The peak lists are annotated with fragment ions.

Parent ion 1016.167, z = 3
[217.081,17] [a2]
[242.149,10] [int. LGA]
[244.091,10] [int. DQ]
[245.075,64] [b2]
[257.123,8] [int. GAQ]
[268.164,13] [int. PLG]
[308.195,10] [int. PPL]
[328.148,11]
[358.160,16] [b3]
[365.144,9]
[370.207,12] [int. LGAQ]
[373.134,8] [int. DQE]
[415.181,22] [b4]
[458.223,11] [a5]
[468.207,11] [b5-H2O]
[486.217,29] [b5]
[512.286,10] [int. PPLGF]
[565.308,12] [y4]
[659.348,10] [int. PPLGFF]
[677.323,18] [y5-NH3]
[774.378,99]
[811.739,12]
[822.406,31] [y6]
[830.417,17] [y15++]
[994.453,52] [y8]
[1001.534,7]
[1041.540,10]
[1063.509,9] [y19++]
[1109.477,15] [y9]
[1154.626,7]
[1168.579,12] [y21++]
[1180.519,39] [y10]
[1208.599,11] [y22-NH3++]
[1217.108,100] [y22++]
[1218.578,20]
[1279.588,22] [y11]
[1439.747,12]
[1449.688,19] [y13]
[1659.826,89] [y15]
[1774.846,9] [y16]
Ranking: {"DELGAQPPLGFFDPLGLVADGDQEKFDR": 0.99}
Mods: none
Molecular formula: C137H204N34O45
Monoisotopic mass: 3045.4720 Da
Share of listed intensity explained: 79%
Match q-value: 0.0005
Specificity: one end was not made by the enzyme

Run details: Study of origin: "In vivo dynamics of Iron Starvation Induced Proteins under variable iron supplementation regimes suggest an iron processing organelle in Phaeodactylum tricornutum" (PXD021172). The material is from Phaeodactylum tricornutum. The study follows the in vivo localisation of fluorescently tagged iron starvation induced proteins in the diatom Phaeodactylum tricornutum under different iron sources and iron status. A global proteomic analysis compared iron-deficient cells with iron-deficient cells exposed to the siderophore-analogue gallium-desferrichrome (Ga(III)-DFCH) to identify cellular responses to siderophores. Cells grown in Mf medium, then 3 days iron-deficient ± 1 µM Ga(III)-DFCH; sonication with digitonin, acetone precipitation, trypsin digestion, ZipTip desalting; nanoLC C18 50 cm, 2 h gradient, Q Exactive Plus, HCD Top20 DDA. Recorded for this sample: material: cells. Proteins were cut into peptides with trypsin. Instrument for these spectra: Q Exactive Plus.